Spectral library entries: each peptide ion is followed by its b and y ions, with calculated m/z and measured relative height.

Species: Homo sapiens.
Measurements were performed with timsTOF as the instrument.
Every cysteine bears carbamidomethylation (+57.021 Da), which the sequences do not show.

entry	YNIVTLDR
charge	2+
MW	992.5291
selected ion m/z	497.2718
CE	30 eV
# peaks
278.114 (100) (b2)
391.198 (66) (b3)
504.278 (64) (y4)
603.346 (56) (y5)
716.430 (84) (y6)
830.473 (52) (y7)

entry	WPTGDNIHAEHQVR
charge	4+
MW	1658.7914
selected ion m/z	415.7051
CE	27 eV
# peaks
274.187 (35) (y2)
370.196 (100) (y6^2)
402.246 (73) (y3)
438.725 (57) (y7^2)
539.305 (99) (y4)
552.289 (50) (y9^2)
609.802 (50) (y10^2)
638.313 (52) (y11^2)
668.347 (69) (y5)
671.278 (8) (b6)
688.837 (43) (y12^2)
739.385 (37) (y6)
784.362 (20) (b7)
876.443 (24) (y7)
989.528 (45) (y8)

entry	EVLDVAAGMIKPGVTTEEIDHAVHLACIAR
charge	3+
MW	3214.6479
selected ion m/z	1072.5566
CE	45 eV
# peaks
457.229 (70) (b4)
556.298 (44) (b5)
574.311 (85) (y10^2)
590.308 (34) (y5)
627.335 (100) (b6)
698.372 (39) (b7)
755.393 (49) (b8)
840.451 (32) (y7)
918.457 (65) (y16^2)
939.519 (40) (y8)
999.518 (44) (b10)
1010.556 (30) (y9)
1139.075 (33) (b22^2)
1147.615 (21) (y10)
1165.618 (56) (y21^2)
1231.138 (26) (y22^2)
1259.649 (41) (y23^2)
1295.167 (47) (y24^2)

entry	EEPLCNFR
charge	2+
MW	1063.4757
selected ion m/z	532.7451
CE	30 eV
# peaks
259.092 (23) (b2)
322.187 (19) (y2)
436.230 (32) (y3)
596.261 (46) (y4)
709.345 (35) (y5)
806.398 (100) (y6)

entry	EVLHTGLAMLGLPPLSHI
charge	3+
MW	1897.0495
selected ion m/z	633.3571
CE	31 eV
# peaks
332.195 (75) (y6^2)
561.802 (10) (b11^2)
566.330 (80) (y5)
663.382 (100) (y6)
750.414 (68) (b7)
821.452 (46) (b8)
833.488 (71) (y8)
952.492 (43) (b9)
1122.598 (25) (b11)

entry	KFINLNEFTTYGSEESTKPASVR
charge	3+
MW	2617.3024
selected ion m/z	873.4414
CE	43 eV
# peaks
529.309 (59) (y5)
552.288 (39) (y10^2)
595.804 (87) (y11^2)
616.382 (68) (b5)
624.315 (100) (y12^2)
657.404 (50) (y6)
686.351 (48) (b11^2)
705.847 (55) (y13^2)
714.862 (65) (b12^2)
756.370 (45) (y14^2)
758.452 (24) (y7)
845.484 (59) (y8)
859.467 (78) (b7)
880.429 (63) (y16^2)
944.950 (84) (y17^2)
974.527 (47) (y9)
1006.536 (80) (b8)
1103.569 (20) (y10)
1107.583 (57) (b9)
1172.077 (67) (y21^2)
1190.601 (43) (y11)
1208.631 (40) (b10)
1245.611 (50) (y22^2)

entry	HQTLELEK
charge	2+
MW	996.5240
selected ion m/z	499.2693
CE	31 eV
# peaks
276.155 (27) (y2)
367.172 (43) (b3)
389.239 (40) (y3)
480.257 (30) (b4)
518.282 (56) (y4)
609.299 (100) (b5)
631.366 (53) (y5)
722.383 (37) (b6)
732.414 (75) (y6)
851.426 (20) (b7)
860.472 (38) (y7)

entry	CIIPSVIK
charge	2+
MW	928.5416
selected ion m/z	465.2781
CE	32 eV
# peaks
260.197 (87) (y2)
274.122 (72) (b2)
359.265 (62) (y3)
446.297 (100) (y4)
543.350 (95) (y5)
656.434 (61) (y6)
769.518 (99) (y7)

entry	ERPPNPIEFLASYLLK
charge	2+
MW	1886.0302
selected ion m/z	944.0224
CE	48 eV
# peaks
260.197 (46) (y2)
373.281 (43) (y3)
536.344 (54) (y4)
594.299 (100) (b5)
623.376 (87) (y5)
694.413 (49) (y6)
804.436 (55) (b7)
807.497 (50) (y7)
933.479 (43) (b8)
954.566 (51) (y8)
1080.547 (54) (b9)
1083.609 (19) (y9)
1193.631 (22) (b10)
1351.700 (14) (b12)
1514.764 (19) (b13)

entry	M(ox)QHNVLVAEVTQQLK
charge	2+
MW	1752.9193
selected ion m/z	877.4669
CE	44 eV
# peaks
388.255 (84) (y3)
527.203 (89) (b4)
617.362 (85) (y5)
626.271 (66) (b5)
838.424 (16) (b7)
845.473 (100) (y7)
916.510 (89) (y8)
1015.578 (95) (y9)

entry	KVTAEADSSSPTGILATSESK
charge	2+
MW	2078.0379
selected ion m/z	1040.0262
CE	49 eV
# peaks
450.219 (30) (y4)
551.267 (45) (y5)
600.335 (100) (b6)
622.304 (11) (y6)
735.388 (61) (y7)
802.394 (84) (b8)
976.458 (59) (b10)
1103.594 (55) (y11)
1550.754 (76) (y16)

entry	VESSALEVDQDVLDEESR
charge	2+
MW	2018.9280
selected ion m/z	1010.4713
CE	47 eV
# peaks
520.236 (64) (y4)
635.263 (73) (y5)
716.346 (71) (b7)
748.347 (74) (y6)
815.415 (73) (b8)
962.443 (100) (y8)
1090.501 (53) (y9)
1205.528 (10) (y10)
1304.596 (36) (y11)
1433.639 (24) (y12)

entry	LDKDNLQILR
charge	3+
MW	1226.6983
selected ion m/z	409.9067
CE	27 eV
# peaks
401.287 (62) (y3)
472.240 (57) (b4)
500.301 (78) (y8^2)
527.301 (99) (b9^2)
529.346 (84) (y4)
586.283 (48) (b5)
642.430 (77) (y5)
699.367 (67) (b6)
756.473 (100) (y6)
871.500 (51) (y7)